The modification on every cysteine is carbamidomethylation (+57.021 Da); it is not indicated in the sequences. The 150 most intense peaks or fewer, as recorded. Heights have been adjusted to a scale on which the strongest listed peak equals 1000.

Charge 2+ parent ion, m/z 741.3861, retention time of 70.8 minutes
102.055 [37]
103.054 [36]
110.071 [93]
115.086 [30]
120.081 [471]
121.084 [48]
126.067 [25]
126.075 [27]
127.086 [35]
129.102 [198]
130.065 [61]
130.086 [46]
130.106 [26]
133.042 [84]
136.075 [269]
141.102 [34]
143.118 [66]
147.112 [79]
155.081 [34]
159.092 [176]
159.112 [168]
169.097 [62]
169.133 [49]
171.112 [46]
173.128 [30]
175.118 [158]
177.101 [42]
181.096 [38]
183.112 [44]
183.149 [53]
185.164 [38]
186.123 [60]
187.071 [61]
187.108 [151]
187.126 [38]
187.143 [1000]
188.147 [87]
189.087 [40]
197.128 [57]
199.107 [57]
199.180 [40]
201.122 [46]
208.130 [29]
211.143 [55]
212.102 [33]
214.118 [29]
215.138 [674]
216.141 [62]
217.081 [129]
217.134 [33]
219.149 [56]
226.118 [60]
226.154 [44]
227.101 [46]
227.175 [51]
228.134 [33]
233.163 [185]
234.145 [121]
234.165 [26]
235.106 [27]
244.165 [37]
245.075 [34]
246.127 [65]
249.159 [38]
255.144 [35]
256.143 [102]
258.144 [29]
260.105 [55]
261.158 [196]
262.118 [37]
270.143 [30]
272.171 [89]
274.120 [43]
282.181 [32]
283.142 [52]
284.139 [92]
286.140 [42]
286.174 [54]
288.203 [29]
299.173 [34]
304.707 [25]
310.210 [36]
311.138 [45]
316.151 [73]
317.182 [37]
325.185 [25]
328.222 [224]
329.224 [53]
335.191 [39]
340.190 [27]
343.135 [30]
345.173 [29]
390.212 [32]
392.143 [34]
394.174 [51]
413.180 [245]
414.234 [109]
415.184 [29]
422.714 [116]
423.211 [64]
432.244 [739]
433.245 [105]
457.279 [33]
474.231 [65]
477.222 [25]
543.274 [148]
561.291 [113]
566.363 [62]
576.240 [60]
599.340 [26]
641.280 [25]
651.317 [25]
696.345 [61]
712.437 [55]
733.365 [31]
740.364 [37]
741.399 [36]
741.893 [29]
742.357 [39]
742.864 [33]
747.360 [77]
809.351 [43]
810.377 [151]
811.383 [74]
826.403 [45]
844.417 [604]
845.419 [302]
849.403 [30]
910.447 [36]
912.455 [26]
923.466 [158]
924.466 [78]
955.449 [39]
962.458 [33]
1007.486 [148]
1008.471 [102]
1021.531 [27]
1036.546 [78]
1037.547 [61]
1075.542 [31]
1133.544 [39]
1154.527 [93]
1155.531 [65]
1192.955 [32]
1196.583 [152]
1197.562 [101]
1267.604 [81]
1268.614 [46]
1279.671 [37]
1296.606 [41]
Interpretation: TILFYPWEPTSK - firm
PTMs: none | Formula: C73H104N14O19 | Calculated monoisotopic mass: 1480.7602 Da | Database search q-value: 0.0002 | Protein: Beta-mannosidase (MANBA, O00462) | Taxon: Homo sapiens | Measured neutral mass: 1480.758 Da | Stretches of unproven order: T1-I2
Marked peaks:
- 187.143: a2
- 432.244: y4
- 215.138: b2
- 844.417: y7
- 120.081: immonium F
- 845.419: y7 M+1
- 136.075: immonium Y
- 413.180: int. PWE
- 328.222: b3
- 129.102: y1-H2O
- 261.158: int. LF
- 233.163: int. LF-CO
- 159.092: immonium W
- 543.274: y5-H2O
- 1007.486: y8
- 234.145: y2
- 422.714: y7^2+
- 561.291: y5
- 414.234: y4-H2O
- 433.245: y4 M+1
- 256.143: int. PW-CO
- 284.139: int. PW
- 188.147: a2 M+1
- 147.112: y1
- 747.360: y6
- 423.211: y7^2+ M+1
- 216.141: b2 M+1
- 576.240: int. YPWE
- 197.128: b2-H2O
- 199.107: int. PT
- 329.224: b3 M+1
- 283.142: int. FY-CO
- 227.175: int. IL
- 121.084: immonium F M+1
- 130.086: y1-NH3
- 171.112: int. PT-CO
- 227.101: int. EP
- 826.403: y7-H2O
- 311.138: int. FY
- 286.140: int. PTS
- 189.087: int. TS
- 199.180: int. IL-CO
- 335.191: y3
- 181.096: int. PT-H2O
- 102.055: immonium E
- 317.182: y3-H2O
- 310.210: b3-H2O
- 457.279: b4-H2O
- 415.184: int. EPTS
- 234.165: int. LF-CO M+1
- 130.106: y1-H2O M+1

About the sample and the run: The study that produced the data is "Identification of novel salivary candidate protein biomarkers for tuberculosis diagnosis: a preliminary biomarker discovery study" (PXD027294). The sample was taken from Homo sapiens. Recorded for this sample: material: saliva. Enzymatic digestion was performed using trypsin. Acquisition: HCD on Q Exactive.